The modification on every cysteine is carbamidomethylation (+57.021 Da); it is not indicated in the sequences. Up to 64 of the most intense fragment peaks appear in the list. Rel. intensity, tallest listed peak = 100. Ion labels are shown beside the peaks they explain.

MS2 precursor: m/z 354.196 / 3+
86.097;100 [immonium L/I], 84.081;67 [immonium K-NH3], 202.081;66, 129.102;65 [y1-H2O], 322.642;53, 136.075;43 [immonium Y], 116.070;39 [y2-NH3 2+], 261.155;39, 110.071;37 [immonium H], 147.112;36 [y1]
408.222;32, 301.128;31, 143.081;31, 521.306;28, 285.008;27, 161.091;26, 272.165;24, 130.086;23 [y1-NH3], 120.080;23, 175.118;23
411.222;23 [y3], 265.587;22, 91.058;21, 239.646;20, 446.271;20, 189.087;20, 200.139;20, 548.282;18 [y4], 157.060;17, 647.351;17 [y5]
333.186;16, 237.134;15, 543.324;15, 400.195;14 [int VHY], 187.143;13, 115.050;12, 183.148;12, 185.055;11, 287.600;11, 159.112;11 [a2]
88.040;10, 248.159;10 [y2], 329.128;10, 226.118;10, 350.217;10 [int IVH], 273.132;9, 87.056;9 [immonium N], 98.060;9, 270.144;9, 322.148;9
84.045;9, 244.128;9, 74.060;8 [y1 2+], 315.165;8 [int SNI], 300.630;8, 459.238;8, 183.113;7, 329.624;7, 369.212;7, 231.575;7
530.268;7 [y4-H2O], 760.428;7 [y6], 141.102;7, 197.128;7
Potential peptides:
1. VSNIVHYTK | 0.99
Modified residues: none
Elemental formula: C48H77N13O14
Matched intensity: 41%
Cleavages seen: 6 of 8
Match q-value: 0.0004
From protein: Histidinol dehydrogenase (hisD, A0A0K2G8J1)
Position in protein: 388-396
Precursor neutral mass: 1059.566 Da
Order not fixed by the main ion series: V1-N3

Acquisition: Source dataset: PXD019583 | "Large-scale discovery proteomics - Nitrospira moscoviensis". Taxonomy: Nitrospira moscoviensis. Sample conditions: run type: fraction series; strain: M-1; genome: NZ_CP011801.1; material: cells; medium: NOB mineral salts medium with nitrite; setting: membrane bioreactor, steady state; extract: soluble protein fraction, high pH reversed-phase fractionated; fraction: high pH fraction 3. The enzyme used for digestion was trypsin. The instrument in this experiment was Q Exactive.